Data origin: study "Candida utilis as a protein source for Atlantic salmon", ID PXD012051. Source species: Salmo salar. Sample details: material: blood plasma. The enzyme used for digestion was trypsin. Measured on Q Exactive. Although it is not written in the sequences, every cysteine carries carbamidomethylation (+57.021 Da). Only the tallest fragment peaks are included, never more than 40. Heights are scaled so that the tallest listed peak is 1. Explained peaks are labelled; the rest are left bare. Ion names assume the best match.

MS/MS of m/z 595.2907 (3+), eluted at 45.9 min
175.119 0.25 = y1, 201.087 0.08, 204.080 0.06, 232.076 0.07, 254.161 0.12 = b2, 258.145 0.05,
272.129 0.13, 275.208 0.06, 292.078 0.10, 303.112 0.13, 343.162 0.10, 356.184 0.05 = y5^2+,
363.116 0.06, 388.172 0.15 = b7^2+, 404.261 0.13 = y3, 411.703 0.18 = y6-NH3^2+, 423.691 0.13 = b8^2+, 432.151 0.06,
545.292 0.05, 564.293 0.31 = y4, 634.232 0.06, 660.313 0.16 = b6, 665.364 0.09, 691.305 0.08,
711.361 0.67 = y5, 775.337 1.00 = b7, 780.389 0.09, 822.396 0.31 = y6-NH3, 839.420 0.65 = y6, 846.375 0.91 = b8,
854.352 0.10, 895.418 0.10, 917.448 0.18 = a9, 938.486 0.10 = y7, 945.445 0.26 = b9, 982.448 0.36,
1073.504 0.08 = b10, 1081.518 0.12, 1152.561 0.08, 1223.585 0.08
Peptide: RPGSFDDAVQFCTKR (confidence 99%)
Formula: C76H118N24O24S
Matched intensity: 73%